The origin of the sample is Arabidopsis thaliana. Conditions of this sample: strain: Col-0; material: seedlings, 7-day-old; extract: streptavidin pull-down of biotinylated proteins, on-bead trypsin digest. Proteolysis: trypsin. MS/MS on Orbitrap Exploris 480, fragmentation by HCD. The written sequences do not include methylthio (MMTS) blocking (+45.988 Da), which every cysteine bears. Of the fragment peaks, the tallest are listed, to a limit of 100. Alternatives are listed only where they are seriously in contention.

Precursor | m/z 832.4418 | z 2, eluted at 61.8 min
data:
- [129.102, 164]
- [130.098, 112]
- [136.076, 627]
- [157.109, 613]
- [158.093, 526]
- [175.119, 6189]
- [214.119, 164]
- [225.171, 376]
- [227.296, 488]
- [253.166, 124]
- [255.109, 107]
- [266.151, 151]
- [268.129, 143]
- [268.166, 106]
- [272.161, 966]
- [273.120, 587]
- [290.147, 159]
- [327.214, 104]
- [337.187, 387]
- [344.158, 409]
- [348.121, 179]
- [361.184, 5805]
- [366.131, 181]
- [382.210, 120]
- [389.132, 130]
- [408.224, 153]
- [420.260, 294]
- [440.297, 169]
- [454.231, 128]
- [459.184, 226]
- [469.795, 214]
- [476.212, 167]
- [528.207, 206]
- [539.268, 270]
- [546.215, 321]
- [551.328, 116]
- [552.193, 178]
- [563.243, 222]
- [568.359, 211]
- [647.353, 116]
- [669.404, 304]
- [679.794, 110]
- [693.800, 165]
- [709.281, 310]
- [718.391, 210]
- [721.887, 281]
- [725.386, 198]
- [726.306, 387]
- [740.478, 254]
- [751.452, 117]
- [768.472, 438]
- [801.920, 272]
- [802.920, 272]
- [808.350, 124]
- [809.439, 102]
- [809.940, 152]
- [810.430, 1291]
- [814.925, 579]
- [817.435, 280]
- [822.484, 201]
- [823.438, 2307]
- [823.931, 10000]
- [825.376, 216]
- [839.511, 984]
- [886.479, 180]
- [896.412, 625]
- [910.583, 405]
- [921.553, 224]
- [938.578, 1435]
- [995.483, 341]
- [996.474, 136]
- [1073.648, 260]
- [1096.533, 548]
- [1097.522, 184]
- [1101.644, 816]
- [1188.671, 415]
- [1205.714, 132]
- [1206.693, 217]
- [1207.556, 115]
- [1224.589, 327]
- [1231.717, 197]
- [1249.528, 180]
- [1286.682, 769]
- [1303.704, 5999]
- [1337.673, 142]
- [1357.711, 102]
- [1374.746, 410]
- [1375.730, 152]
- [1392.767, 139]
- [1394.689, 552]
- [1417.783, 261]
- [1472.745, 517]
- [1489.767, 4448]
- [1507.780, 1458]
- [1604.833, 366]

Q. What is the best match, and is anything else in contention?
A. RLGIQTVAVYSDADR - 0.99

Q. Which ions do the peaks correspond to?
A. 136.076 -> Y immonium | 157.109 -> y1-H2O | 158.093 -> y1-NH3 | 175.119 -> y1 | 253.166 -> b2-NH3 | 272.161 -> int. TVA | 273.120 -> y2-NH3 | 290.147 -> y2 | 327.214 -> b3 | 344.158 -> y3-NH3 | 348.121 -> int. YSD-H2O | 361.184 -> y3 | 366.131 -> int. YSD | 389.132 -> int. SDAD | 420.260 -> b8(2+) | 440.297 -> b4 | 459.184 -> y4-NH3 | 469.795 -> b9(2+) | 476.212 -> y4 | 546.215 -> y5-NH3 | 551.328 -> b10(2+) | 563.243 -> y5 | 568.359 -> b5 | 669.404 -> b6 | 709.281 -> y6-NH3 | 726.306 -> y6 | 740.478 -> a7 | 751.452 -> b7-NH3 | 768.472 -> b7 | 808.350 -> y7-NH3 | 822.484 -> b8-NH3 | 823.438 -> precursor-H2O(2+) | 823.931 -> precursor-NH3(2+) | 825.376 -> y7 | 839.511 -> b8 | 896.412 -> y8 | 910.583 -> a9 | 921.553 -> b9-NH3 | 938.578 -> b9 | 995.483 -> y9 | 1073.648 -> a10 | 1096.533 -> y10 | 1101.644 -> b10 | 1188.671 -> b11 | 1207.556 -> y11-NH3 | 1224.589 -> y11 | 1286.682 -> b12-NH3 | 1303.704 -> b12 | 1337.673 -> y12 | 1357.711 -> b13-NH3 | 1374.746 -> b13 | 1394.689 -> y13 | 1472.745 -> b14-NH3 | 1489.767 -> b14 | 1507.780 -> y14

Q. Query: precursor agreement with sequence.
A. Calculated m/z: 832.4417; error: +0.1 ppm.

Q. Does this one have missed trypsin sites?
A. The sequence shows 1: after R1.